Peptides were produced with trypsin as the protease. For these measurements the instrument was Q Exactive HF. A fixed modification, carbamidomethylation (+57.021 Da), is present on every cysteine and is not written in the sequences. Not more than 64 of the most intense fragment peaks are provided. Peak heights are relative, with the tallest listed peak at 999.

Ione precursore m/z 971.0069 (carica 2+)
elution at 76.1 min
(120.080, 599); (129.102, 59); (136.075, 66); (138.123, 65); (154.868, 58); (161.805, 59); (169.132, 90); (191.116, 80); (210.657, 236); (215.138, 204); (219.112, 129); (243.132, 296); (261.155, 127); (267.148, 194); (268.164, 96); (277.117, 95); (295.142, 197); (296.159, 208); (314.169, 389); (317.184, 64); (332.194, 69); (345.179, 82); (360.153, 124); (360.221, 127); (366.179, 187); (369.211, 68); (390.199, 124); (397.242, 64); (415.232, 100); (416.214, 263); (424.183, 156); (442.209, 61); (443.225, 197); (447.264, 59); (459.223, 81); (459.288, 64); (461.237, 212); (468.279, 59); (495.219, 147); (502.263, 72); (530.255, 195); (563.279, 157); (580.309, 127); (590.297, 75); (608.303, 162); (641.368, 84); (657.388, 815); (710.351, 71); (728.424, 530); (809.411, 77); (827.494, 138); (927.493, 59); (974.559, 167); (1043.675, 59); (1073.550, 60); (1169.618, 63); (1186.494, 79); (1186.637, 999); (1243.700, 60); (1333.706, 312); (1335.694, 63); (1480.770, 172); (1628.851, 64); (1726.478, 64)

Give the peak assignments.
1186.637 (y11), 657.388 (y6), 120.080 (Imm-F), 728.424 (y7), 314.169 (b3), 1333.706 (y12), 243.132 (b2), 461.237 (b4), 296.159 (b3-H2O), 215.138 (a2), 295.142 (FF internal), 443.225 (b4-H2O), 530.255 (PDFVA internal), 267.148 (FF-CO internal), 366.179 (AFF internal), 1480.770 (y13), 974.559 (y9), 608.303 (b5), 827.494 (y8), 219.112 (AF internal), 580.309 (a5), 261.155 (y2), 360.221 (y3), 360.153 (FPD internal), 415.232 (FVAP internal), 268.164 (VAP internal), 459.223 (PDFV internal), 191.116 (AF-CO internal), 590.297 (b5-H2O), 332.194 (LAF internal), 369.211 (VAPT internal), 397.242 (PTVV internal), 459.288 (y4), 1169.618 (y11-NH3), 442.209 (FFF internal), 129.102 (y1-H2O)

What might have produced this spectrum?
ELAFFFPDFVAPTVVNK
ID confidence: 0.99

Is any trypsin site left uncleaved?
None.